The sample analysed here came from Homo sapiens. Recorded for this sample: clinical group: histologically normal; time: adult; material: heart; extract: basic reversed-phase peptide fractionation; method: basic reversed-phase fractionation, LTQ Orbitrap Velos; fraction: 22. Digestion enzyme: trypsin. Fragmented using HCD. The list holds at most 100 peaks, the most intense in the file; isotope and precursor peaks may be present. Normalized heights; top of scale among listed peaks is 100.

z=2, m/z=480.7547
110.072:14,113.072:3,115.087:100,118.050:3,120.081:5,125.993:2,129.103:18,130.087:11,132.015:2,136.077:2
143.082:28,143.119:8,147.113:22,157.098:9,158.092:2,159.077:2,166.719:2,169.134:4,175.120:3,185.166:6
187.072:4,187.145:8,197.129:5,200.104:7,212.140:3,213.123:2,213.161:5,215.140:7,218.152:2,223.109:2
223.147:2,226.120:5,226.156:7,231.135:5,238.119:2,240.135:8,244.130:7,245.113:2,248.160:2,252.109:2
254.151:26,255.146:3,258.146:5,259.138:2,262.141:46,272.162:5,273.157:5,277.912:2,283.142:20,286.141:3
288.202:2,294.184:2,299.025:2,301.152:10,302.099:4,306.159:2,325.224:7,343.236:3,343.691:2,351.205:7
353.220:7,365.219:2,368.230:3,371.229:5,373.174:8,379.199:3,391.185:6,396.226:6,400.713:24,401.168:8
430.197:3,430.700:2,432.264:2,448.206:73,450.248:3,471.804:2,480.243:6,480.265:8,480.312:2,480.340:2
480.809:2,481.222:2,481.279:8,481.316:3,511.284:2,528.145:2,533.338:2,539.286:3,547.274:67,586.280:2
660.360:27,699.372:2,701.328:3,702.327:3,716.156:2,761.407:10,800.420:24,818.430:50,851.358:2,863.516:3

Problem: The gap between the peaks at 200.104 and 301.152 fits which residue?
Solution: The interval measures 101.048 and matches threonine (T), residue mass 101.048.

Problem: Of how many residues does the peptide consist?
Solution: Residues: 9.

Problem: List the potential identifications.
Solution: [Carbamyl]-VGTLVGEDK (0.99)

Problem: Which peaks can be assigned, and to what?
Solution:
mz,ion
115.087,a1+
448.206,y4+
547.274,y5+
818.430,y8+
262.141,y2+
143.082,b1+
660.360,y6+
254.151,int GTL-H2O
400.713,y8-H2O++
800.420,y8-H2O+
147.113,y1+
283.142,b3-H2O+
129.103,y1-H2O+
130.087,y1-NH3+
761.407,y7+
301.152,b3+
157.098,int VG
373.174,y3-H2O+
401.168,int VGED
187.145,int TL-CO
244.130,y2-H2O+
200.104,b2+
215.140,int TL
391.185,y3+
396.226,b4-H2O+
185.166,int LV-CO
371.229,int GTLV
197.129,int TL-H2O
273.157,a3+
213.161,int LV
272.162,int GTL
187.072,int GE
302.099,int GED
286.141,int VGE
430.197,y4-H2O+
159.077,int GT
245.113,y2-NH3+
699.372,b7+

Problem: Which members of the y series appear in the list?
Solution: y1, y2, y3, y4, y5, y6, y7 and y8.